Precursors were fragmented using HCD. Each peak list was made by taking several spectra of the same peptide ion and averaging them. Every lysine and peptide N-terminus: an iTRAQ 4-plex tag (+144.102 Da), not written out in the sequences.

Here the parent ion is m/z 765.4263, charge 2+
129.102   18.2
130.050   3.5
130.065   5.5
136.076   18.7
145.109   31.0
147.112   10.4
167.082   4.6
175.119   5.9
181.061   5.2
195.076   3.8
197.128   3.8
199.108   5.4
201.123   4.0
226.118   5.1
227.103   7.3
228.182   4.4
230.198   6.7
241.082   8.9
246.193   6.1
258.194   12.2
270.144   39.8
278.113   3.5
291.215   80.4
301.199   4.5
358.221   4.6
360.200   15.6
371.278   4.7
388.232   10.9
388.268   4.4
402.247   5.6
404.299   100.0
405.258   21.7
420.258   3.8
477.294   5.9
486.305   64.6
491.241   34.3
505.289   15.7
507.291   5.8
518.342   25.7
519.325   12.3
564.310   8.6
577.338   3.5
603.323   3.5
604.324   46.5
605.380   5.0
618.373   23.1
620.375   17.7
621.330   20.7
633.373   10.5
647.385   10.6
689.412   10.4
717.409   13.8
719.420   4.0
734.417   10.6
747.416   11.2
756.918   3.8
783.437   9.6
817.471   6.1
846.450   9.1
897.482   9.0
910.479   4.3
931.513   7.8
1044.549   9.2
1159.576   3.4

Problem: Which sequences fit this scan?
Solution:
1) LIDFNYTDLK [99%]

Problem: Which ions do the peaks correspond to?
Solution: 404.30 [y2], 291.22 [y1], 486.31 [b3], 145.11 [intact tag], 136.08 [Imm-Y], 620.38 [y4], 519.33 [y3], 258.19 [b1], 747.42 [b5], 633.37 [b4], 783.44 [y5], 1044.55 [y7], 897.48 [y6], 230.20 [a1], 605.38 [a4], 371.28 [b2], 910.48 [b6], 719.42 [a5], 756.92 [precursor-NH3++], 278.11 [internal NY], 1159.58 [y8]

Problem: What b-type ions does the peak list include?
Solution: b1, b2, b3, b4, b5 and b6.

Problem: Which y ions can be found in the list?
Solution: y1, y2, y3, y4, y5, y6, y7 and y8.

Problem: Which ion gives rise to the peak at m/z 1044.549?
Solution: Identity of m/z 1044.549: y7 - the last 7 residues (FNYTDLK), charge 1+.